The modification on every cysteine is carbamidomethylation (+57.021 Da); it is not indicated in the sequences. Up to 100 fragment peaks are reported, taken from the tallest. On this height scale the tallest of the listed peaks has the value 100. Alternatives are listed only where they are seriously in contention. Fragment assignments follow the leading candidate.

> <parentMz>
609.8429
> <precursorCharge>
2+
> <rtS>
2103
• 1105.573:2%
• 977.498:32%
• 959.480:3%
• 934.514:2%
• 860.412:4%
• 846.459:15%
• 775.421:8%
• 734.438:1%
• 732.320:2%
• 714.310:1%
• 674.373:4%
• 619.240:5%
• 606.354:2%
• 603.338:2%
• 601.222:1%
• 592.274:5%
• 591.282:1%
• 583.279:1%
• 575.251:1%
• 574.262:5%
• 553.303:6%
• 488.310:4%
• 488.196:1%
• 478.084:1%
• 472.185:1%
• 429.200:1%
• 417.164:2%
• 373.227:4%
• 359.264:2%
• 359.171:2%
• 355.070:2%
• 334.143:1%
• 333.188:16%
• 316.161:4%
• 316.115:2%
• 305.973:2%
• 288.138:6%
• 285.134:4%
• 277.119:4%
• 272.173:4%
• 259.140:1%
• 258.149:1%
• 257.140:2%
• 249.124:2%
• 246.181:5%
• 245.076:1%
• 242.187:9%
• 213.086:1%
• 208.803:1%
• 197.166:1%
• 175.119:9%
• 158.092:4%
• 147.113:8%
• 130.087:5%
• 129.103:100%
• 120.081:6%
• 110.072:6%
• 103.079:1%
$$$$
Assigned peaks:
y1-H2O: 129.103
y1-NH3: 130.087
y1: 147.113
b2: 242.187
y2: 246.181
internal ADE: 316.115
y3: 359.264
b3: 373.227
internal TADE: 417.164
internal ADEI: 429.200
y4: 488.310
y10^2: 553.303
y5: 603.338
y6: 674.373
y7: 775.421
y8: 846.459
b8: 860.412
y9-H2O: 959.480
y9: 977.498
Candidate: IKMATADEIVK
Chance of being right: 0.99
Mods: none
Monoisotopic mass: 1217.6690 Da
Precursor error: +1.9 ppm
Share of listed intensity explained: 65%
Bond coverage: 10 of 10
Protein match: Triokinase/FMN cyclase (TKFC, Q3LXA3)
Observed mass: 1217.671 Da

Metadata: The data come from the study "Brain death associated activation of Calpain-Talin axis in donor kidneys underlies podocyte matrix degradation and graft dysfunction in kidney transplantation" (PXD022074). organism=Homo sapiens. Sample conditions: run type: fraction series; material: kidney cortex biopsy, pooled; fraction: gel slice 12. Protein digestion was performed with trypsin. MS used: Q Exactive HF.